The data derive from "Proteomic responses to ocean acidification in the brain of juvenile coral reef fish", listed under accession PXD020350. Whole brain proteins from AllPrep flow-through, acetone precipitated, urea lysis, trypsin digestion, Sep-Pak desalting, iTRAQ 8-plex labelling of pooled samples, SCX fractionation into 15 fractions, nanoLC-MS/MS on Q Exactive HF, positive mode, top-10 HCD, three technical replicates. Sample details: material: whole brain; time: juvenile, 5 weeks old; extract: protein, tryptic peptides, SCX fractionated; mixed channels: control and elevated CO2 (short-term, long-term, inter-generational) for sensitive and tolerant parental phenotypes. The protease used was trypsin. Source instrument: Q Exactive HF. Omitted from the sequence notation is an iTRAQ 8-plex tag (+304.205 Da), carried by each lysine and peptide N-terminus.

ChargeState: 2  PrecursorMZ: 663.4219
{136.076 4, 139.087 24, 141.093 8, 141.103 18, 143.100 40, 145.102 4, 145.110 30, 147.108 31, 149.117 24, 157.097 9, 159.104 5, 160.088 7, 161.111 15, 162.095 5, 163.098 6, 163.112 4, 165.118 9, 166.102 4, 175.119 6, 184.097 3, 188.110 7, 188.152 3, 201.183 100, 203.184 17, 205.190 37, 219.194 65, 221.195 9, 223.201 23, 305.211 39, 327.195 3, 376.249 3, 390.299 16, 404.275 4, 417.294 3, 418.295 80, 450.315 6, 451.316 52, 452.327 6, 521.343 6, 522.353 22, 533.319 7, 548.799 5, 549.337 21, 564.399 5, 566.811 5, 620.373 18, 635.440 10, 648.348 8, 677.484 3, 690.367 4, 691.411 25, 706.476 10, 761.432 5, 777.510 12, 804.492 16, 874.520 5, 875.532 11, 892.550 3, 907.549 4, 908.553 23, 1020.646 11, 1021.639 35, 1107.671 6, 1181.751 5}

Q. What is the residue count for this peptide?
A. Peptide length = 7 residues.

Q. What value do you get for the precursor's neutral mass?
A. With 1.00728 as the proton mass, (m/z − 1.00728) × 2 = 1324.829 Da.

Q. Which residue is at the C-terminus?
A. Residue: lysine (K).

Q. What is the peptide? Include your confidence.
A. IMAALAK, fairly confident; alternatively IMAAIAK, doubtful
Mass alone cannot separate the I and L versions.

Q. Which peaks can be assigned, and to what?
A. 418.295 b1, 451.316 y1, 305.211 intact tag, 691.411 b4, 908.553 y6, 522.353 y2, 549.337 b2, 620.373 b3, 390.299 a1, 804.492 b5, 777.510 y5, 875.532 b6, 706.476 y4, 635.440 y3, 521.343 a2